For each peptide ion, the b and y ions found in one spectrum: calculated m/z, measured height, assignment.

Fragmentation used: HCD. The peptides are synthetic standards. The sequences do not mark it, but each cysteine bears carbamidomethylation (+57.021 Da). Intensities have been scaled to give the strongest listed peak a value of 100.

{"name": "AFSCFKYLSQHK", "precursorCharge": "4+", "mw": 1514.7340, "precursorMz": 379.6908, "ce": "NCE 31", "peaks": [[147.113, 32, "y1"], [219.113, 14, "b2"], [250.135, 5, "y4++"], [259.141, 2, "y6+++"], [284.172, 68, "y2"], [306.677, 2, "y5++"], [371.173, 9, "b6++"], [388.208, 6, "y6++"], [404.206, 8, "y9+++"], [412.230, 9, "y3"], [433.217, 6, "y10+++"], [452.256, 23, "y7++"], [482.240, 9, "y11+++"], [499.262, 99, "y4"], [525.790, 35, "y8++"], [605.805, 39, "y9++"], [612.346, 60, "y5"], [649.322, 47, "y10++"], [775.410, 100, "y6"], [903.505, 27, "y7"], [1050.573, 13, "y8"]]}

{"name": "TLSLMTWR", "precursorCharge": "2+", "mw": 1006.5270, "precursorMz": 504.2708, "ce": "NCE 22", "peaks": [[175.119, 1, "y1"], [215.139, 37, "b2"], [302.171, 7, "b3"], [361.198, 2, "y2"], [397.205, 2, "y6++"], [415.255, 1, "b4"], [453.747, 2, "y7++"], [462.246, 9, "y3"], [593.286, 17, "y4"], [706.370, 11, "y5"], [793.403, 100, "y6"]]}

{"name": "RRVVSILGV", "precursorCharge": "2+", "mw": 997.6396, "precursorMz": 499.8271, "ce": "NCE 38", "peaks": [[118.086, 30, "y1"], [175.108, 56, "y2"], [256.177, 5, "b4++"], [288.192, 9, "y3"], [299.693, 100, "b5++"], [313.210, 5, "b2"], [356.235, 59, "b6++"], [412.278, 4, "b3"], [412.777, 45, "b7++"], [421.777, 3, "y8++"], [441.288, 28, "b8++"], [511.346, 4, "b4"], [598.378, 13, "b5"], [711.462, 40, "b6"], [824.547, 6, "b7"], [842.546, 3, "y8"], [881.568, 6, "b8"]]}

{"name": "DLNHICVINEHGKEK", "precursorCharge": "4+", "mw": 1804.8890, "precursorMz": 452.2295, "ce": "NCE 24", "peaks": [[147.113, 2, "y1"], [229.118, 7, "b2"], [299.669, 2, "y5++"], [377.171, 1, "b6++"], [421.212, 11, "y7++"], [442.899, 1, "y11+++"], [461.272, 3, "y4"], [477.754, 18, "y8++"], [480.220, 3, "b4"], [483.247, 1, "b8++"], [488.586, 5, "y12+++"], [526.600, 100, "y13+++"], [564.295, 7, "y14+++"], [593.304, 3, "b5"], [598.331, 3, "y5"], [607.303, 12, "y10++"], [663.845, 8, "y11++"], [727.373, 1, "y6"], [732.375, 1, "y12++"], [753.335, 3, "b6"], [841.416, 3, "y7"], [852.403, 2, "b7"]]}

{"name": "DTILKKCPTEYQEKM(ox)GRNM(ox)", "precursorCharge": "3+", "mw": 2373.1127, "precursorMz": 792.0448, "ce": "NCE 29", "peaks": [[166.053, 16, "y1"], [217.082, 24, "b2"], [330.166, 71, "b3"], [384.678, 11, "y6++"], [443.250, 29, "b4"], [493.219, 22, "y4"], [594.760, 33, "y9++"], [640.254, 29, "y5"], [675.342, 9, "b11++"], [699.440, 13, "b6"], [709.806, 9, "y11++"], [739.371, 24, "b12++"], [758.332, 27, "y12++"], [768.349, 18, "y6"], [803.893, 18, "b13++"], [838.347, 71, "y13++"], [859.471, 11, "b7"], [867.940, 31, "b14++"], [897.392, 22, "y7"], [902.395, 100, "y14++"], [941.458, 9, "b15++"], [966.442, 67, "y15++"], [1022.984, 40, "y16++"], [1025.450, 11, "y8"], [1186.614, 13, "b10"]]}

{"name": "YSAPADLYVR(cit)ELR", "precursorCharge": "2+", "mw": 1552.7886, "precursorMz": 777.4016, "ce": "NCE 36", "peaks": [[175.119, 81, "y1"], [251.103, 50, "b2"], [288.203, 86, "y2"], [322.140, 10, "b3"], [417.246, 54, "y3"], [574.331, 42, "y4"], [673.399, 79, "y5"], [836.462, 100, "y6"], [949.547, 58, "y7"], [1064.573, 69, "y8"], [1135.611, 34, "y9"], [1232.663, 39, "y10"]]}